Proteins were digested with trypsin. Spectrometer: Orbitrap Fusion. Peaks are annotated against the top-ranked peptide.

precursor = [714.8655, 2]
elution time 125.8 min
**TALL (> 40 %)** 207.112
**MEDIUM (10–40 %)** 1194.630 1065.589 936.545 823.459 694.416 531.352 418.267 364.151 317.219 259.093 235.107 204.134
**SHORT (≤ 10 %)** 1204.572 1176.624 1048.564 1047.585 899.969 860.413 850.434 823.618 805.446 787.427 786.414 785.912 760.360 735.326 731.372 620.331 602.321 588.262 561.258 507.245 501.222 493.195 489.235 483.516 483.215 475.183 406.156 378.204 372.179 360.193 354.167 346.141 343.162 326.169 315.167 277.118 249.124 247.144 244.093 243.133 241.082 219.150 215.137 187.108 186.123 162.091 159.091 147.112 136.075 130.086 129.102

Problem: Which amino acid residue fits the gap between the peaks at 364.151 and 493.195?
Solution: Spacing 129.044 -> glutamate (E), residue mass 129.043.

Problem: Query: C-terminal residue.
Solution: K = lysine.

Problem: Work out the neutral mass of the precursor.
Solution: From (m/z − 1.00728) × 2 we get 1427.716 Da.

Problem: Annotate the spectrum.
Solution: y1 147.112; y2 204.134; y3 317.219; y4 418.267; y5 531.352; y6 694.416; y7 823.459; y8 936.545; y9 1065.589; y10 1194.630; b2 235.107; b3 364.151; b4 493.195; b6 735.326; y1-18 129.102; y1-17 130.086; y2-18 186.123; y2-17 187.108; y7-18 805.446; y9-18 1047.585; y9-17 1048.564; y10-18 1176.624; b3-18 346.141; b4-18 475.183; a2 207.112; int EE-18 241.082; int EL 243.133; int FE-28 249.124; int EE 259.093; int FE 277.118; int EEL-18 354.167; int YLT-18 360.193; int EEL 372.179; int YLT 378.204; int EELE 501.222; int EYLT 507.245; immonium Y 136.075

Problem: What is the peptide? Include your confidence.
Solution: {"SFEELEYLTLGK": "very strong, 99%"}

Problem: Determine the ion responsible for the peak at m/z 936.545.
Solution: m/z: 936.545 | Ion: y8 | Description: the last 8 residues (LEYLTLGK), charge 1+

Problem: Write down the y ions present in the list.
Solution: y1, y2, y3, y4, y5, y6, y7, y8, y9 and y10.

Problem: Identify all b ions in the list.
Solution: b2, b3, b4 and b6.